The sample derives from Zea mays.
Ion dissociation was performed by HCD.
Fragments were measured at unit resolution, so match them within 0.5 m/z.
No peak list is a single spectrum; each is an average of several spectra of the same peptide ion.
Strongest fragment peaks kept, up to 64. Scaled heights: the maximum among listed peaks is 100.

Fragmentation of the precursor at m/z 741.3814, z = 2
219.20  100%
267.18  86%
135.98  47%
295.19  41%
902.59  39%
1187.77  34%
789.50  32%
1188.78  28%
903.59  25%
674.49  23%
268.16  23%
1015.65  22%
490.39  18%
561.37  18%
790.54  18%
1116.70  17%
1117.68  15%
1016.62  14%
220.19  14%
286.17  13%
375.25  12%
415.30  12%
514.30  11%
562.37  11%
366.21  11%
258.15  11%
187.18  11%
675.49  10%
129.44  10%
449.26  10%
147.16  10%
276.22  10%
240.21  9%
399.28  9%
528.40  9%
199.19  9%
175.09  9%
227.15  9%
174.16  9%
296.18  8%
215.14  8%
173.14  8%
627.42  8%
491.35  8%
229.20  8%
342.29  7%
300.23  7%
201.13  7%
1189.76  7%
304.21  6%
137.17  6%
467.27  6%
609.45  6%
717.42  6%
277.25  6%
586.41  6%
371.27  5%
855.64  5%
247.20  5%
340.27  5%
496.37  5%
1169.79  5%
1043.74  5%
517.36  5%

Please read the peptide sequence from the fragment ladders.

With m/z 741.3814 and charge 2+, the precursor has a neutral mass of 1480.748 Da.

y ions in order from the C-terminus, measured from water plus a proton (19.018):
y1 147.16: +128.14 = K/Q
y2 276.22: +129.06 = E
y3 375.25: +99.03 = V
y4 490.39: +115.14 = D
y5 561.37: +70.98 = A
y6 674.49: +113.12 = L/I
y7 789.50: +115.01 = D
y8 902.59: +113.09 = L/I
y9 1015.65: +113.06 = L/I
y10 1116.70: +101.05 = T
y11 1187.77: +71.07 = A
Taking the last y ion from MH+ leaves 293.99 = perhaps F + F, or F + M(+15.99), or M + Y, or M(+15.99) + M(+15.99) (order unknown)

Reading the b ions from the N-terminus, with a proton (1.007) as the start:
b2 295.19: +294.18 = perhaps F + F, or F + M(+15.99), or M + Y, or M(+15.99) + M(+15.99) (order unknown)
b3 366.21: +71.02 = A
b4 467.27: +101.06 = T

Together the steps give <gap 294.18>ATLLDLADVE(K/Q), with each open stretch written as its mass. Each L may be isoleucine.

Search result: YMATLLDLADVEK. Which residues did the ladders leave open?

The gap of 294.18 is YM, calculated 294.104.
Its calculated mass is 1480.748 Da, and the precursor gives 1480.748.

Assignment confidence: firm, 99%
Ions assigned: a2 (267.18), b2 (295.19), y8 (902.59), y11 (1187.77), y7 (789.50), y11+i (1188.78), y6 (674.49), y9 (1015.65), y4 (490.39), y5 (561.37), y7+i (790.54), y10 (1116.70), y10+i (1117.68), y9+i (1016.62), y3 (375.25), b3 (366.21), y2-H2O (258.15), y6+i (675.49), b4-H2O (449.26), y1 (147.16), y2 (276.22), y4+i (491.35), b4 (467.27), y11-H2O (1169.79)